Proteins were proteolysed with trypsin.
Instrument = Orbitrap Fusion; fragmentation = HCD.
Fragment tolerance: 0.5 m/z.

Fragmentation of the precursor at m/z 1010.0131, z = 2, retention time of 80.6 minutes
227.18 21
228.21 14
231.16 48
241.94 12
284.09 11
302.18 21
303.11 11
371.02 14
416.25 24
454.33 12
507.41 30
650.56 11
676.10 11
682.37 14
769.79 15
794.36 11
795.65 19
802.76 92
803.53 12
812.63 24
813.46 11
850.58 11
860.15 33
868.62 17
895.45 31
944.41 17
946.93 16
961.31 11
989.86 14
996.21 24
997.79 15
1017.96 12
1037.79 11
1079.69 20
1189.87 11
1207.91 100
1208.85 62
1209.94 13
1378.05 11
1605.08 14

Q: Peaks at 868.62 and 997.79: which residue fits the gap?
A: Gap of 129.17 observed, consistent with residue mass 129.04 for glutamate (E).

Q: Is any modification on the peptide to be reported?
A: Nope.

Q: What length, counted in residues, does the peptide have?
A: It contains 18 residues.

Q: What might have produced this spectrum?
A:
#1 TEANPEGLPIEVFDGFRK: 99%

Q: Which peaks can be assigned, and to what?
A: [(1207.91, "y(10)"), (802.76, "y(14)++"), (1208.85, "y(10) iso1"), (231.16, "b(2)"), (895.45, "y(16)++"), (507.41, "y(4)"), (812.63, "b(8)"), (416.25, "b(4)"), (302.18, "b(3)"), (795.65, "b(8)-NH3"), (868.62, "y(7)"), (997.79, "y(8)"), (769.79, "y(6)"), (682.37, "b(7)-NH3"), (813.46, "b(8) iso1"), (1189.87, "y(10)-H2O"), (794.36, "b(8)-H2O"), (1378.05, "y(12)"), (850.58, "y(7)-H2O or y(15)-H2O++"), (284.09, "b(3)-H2O")]

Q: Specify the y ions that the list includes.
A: y4, y6, y7, y8, y10, y12, y14 and y16.

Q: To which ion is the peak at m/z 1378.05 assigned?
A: What appears at m/z 1378.05 is y(12), namely the last 12 residues (GLPIEVFDGFRK), charge 1+.

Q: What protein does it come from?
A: Alpha/beta hydrolase (KEC54_20455, A0AAX3WBA5), residues 133 to 150; it is shared, with other genes numbering 1.

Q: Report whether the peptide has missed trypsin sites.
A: The sequence shows 1: after R17.